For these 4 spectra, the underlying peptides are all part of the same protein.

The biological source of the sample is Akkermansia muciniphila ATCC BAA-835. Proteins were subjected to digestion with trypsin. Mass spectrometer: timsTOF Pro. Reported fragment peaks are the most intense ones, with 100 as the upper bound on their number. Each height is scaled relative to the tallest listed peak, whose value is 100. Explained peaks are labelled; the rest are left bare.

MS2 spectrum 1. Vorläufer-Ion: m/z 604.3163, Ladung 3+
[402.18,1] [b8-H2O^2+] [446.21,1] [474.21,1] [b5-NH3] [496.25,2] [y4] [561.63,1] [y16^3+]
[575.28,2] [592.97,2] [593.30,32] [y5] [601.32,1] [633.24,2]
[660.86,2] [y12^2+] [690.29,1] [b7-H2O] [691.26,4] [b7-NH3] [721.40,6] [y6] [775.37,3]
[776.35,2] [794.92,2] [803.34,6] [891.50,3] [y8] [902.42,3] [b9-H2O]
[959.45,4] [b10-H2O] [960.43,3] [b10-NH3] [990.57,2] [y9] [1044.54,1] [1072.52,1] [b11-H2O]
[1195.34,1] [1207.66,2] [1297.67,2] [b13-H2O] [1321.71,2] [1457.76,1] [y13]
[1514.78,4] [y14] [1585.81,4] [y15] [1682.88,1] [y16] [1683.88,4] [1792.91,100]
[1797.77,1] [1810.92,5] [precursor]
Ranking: {"QPAGHC(cam)GIVGLKPTYGR": 0.99}

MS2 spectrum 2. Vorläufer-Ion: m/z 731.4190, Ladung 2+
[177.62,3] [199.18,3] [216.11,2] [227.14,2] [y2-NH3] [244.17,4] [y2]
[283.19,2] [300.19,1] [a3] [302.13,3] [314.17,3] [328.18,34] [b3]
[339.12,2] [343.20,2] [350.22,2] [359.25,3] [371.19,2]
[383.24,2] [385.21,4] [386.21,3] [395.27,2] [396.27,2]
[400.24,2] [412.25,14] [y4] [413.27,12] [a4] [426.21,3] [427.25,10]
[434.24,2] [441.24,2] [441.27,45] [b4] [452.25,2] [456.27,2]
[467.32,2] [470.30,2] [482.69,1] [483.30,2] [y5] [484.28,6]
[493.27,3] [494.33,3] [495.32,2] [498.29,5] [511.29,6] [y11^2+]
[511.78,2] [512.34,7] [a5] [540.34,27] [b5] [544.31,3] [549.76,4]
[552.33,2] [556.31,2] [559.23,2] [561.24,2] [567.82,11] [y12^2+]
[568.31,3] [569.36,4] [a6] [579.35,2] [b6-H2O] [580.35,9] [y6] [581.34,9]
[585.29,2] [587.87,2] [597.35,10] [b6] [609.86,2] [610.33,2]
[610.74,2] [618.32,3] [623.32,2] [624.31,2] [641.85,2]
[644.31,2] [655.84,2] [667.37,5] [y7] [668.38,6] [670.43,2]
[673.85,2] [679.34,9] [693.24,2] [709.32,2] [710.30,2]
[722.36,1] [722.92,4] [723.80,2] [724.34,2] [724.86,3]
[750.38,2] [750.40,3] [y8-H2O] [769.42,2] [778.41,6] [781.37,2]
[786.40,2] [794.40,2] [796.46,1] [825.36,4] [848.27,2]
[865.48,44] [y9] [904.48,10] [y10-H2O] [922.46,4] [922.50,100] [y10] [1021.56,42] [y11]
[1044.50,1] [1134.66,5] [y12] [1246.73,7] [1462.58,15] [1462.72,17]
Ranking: {"VDIIVGPTSPAPAPK": 0.99}

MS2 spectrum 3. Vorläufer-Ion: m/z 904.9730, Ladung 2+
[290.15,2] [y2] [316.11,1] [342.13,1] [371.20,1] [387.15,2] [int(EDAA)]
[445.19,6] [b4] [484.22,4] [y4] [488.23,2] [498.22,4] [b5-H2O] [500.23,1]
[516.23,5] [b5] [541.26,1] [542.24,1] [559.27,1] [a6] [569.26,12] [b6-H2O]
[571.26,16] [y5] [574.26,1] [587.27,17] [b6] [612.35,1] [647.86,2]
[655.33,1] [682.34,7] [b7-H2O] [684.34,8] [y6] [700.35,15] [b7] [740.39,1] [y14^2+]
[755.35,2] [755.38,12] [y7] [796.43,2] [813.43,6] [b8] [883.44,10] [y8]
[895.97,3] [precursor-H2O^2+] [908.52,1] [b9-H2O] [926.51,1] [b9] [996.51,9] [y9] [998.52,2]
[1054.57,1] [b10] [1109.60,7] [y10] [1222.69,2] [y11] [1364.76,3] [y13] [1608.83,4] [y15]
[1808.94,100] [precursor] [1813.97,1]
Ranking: {"TVEDAAILLQAISGHDR": 0.99}

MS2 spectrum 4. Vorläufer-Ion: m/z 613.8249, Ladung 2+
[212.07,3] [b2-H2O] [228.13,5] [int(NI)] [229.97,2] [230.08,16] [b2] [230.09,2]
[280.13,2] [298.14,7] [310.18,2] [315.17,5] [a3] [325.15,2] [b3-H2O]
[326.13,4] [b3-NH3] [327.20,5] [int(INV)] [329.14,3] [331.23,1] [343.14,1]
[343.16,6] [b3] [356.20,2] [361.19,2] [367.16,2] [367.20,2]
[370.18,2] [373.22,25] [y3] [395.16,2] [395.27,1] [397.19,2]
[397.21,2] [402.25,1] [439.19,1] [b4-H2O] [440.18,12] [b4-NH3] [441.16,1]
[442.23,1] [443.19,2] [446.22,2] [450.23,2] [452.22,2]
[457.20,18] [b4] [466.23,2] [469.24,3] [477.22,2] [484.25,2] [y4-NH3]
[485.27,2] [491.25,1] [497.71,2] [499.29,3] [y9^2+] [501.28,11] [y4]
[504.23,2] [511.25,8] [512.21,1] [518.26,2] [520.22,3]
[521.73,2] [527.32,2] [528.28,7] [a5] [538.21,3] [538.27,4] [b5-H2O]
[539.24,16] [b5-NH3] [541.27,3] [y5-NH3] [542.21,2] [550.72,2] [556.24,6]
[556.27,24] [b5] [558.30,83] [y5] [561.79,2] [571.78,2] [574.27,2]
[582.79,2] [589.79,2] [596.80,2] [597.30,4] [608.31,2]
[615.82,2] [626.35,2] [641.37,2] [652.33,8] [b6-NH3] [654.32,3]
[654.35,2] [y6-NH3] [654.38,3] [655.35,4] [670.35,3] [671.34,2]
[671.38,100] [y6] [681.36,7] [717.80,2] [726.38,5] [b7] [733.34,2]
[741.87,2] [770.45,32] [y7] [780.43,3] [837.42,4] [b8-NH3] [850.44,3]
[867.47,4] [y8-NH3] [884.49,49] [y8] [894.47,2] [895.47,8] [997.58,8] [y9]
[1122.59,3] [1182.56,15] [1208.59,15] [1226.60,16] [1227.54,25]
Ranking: {"DNINVLGQPTR": 0.99}

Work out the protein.
Glutamyl-tRNA(Gln) amidotransferase subunit A (gatA, B2UMP4).

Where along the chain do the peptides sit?
DNINVLGQPTR (72-82), QPAGHCGIVGLKPTYGR (173-189), TVEDAAILLQAISGHDR (211-227), VDIIVGPTSPAPAPK (388-402).

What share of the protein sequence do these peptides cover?
60 of its 470 residues (13%).